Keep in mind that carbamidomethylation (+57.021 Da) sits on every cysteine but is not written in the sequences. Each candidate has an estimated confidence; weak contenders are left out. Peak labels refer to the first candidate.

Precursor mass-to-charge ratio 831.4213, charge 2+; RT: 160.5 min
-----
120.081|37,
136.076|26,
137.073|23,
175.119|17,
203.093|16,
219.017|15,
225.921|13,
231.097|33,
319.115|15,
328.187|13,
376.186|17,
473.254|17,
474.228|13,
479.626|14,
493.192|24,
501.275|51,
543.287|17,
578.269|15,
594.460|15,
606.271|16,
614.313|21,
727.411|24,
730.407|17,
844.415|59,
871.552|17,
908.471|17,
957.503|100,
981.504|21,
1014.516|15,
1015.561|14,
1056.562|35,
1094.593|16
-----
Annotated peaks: 175.119 = y_1+ +R, 501.275 = y_5+, 844.415 = y_8+ +DEV, 957.503 = y_9+ +L, 1056.562 = y_10+ +V, 231.097 = b_2+ +TE, 493.192 = b_4+ +FD, 606.271 = b_5+ +L, 328.187 = internal-DLV, 376.186 = internal-FDL, 120.081 = immonium F
Best candidate: TEFDLVLDEVPASAR
Confidence in the match: 99%
Formula: C73H116N18O26; Matched intensity: 53%; Backbone bonds with an ion: 7 of 14; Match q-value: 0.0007; Protein match: Ribosomal protein L7/L12 C-terminal domain-containing protein (LOC112277694, A0A7I4ERS9); Neutral mass: 1660.828 Da; Order not fixed by the main ion series: T1-E2, F3-D4, D8-V10, P11-A14

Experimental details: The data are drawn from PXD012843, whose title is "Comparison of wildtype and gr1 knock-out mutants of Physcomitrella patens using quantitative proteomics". The specimen is from Physcomitrium patens. Experimental condition: material: protonema; treatment: low light; mixed genotypes: wild type background (plastid roGFP2 sensor line) and gr1 knockout. The proteins were cleaved with trypsin. Data were collected with HCD fragmentation on Q Exactive.